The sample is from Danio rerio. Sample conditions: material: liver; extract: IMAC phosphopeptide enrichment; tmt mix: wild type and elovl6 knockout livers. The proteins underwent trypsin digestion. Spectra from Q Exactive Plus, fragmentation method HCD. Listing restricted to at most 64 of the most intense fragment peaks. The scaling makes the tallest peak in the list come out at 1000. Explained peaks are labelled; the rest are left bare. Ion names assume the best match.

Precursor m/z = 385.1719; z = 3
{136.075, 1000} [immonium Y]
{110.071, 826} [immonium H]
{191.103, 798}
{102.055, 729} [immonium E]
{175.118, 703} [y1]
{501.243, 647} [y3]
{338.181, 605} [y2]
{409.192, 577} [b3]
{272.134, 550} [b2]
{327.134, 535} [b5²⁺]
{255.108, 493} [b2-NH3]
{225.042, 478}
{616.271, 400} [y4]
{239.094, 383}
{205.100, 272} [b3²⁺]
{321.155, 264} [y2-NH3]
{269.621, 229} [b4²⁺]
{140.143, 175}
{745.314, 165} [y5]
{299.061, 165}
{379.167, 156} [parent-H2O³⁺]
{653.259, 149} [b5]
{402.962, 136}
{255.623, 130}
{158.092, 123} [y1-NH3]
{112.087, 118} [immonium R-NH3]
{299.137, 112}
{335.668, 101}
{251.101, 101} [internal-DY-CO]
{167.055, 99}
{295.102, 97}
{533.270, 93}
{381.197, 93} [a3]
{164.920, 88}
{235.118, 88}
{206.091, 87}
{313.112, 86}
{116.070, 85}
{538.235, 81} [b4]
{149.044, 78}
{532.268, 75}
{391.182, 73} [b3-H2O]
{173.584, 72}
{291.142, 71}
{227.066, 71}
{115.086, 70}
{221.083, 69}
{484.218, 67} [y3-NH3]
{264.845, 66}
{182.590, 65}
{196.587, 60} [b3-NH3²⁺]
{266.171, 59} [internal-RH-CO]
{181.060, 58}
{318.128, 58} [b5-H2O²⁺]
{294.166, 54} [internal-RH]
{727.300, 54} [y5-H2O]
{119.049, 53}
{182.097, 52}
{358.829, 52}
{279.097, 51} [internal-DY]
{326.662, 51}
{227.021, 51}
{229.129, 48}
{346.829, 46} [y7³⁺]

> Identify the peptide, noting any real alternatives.
DRHEDYYR (99%)